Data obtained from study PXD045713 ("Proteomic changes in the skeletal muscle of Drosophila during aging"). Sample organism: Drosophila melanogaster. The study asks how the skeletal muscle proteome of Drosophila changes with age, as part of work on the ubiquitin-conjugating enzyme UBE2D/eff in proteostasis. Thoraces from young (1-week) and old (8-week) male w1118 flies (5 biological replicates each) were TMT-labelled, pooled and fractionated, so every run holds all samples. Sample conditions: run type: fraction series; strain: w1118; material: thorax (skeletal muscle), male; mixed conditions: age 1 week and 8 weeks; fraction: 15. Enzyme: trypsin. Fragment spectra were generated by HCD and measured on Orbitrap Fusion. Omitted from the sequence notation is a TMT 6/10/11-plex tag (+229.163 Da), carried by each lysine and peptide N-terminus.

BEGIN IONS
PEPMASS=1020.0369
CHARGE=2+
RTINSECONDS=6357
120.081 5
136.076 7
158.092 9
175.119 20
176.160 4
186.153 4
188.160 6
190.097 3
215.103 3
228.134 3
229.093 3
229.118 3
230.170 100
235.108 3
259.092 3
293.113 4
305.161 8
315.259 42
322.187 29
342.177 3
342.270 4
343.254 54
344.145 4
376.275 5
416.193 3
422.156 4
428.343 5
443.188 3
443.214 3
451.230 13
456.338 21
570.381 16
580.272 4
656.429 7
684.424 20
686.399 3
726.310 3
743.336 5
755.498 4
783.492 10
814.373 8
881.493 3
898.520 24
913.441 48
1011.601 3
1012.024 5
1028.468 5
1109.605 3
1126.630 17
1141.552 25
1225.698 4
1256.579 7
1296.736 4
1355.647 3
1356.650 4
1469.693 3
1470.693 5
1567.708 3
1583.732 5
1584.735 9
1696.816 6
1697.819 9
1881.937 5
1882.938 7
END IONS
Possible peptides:
#1 IINNVDIDVAYEEFR, 0.99
Modifications: only the fixed ones; Elemental formula: C89[13C]4H144N21[15N]O29; Error: +0.9 ppm; Share of listed intensity explained: 92%; Backbone bonds with an ion: 14 of 14
Peaks accounted for: imm(F) = 120.08 | imm(Y) = 136.08 | y1-17 = 158.09 | y1 = 175.12 | internal-VD = 215.10 | internal-IN = 228.13 | internal-NN = 229.09 | internal-DI = 229.12 | cleaved tag = 230.17 | internal-AY = 235.11 | internal-EE = 259.09 | internal-YE = 293.11 | y2-17 = 305.16 | a1 = 315.26 | y2 = 322.19 | internal-INN = 342.18 | b1 = 343.25 | internal-DID = 344.15 | internal-YEE = 422.16 | a2 = 428.34 | internal-NNVD = 443.19 | internal-VDID = 443.21 | y3 = 451.23 | b2 = 456.34 | b3 = 570.38 | y4 = 580.27 | a4 = 656.43 | b4 = 684.42 | y5-17 = 726.31 | y5 = 743.34 | a5 = 755.50 | b5 = 783.49 | y6 = 814.37 | b6-17 = 881.49 | b6 = 898.52 | y7 = 913.44 | b7 = 1011.60 | y8 = 1028.47 | b8-17 = 1109.61 | b8 = 1126.63 | y9 = 1141.55 | b9 = 1225.70 | y10 = 1256.58 | b10 = 1296.74 | y11 = 1355.65 | y11 M+1 = 1356.65 | y12 = 1469.69 | y12 M+1 = 1470.69 | y13 = 1583.73 | y13 M+1 = 1584.74 | y14 = 1696.82 | y14 M+1 = 1697.82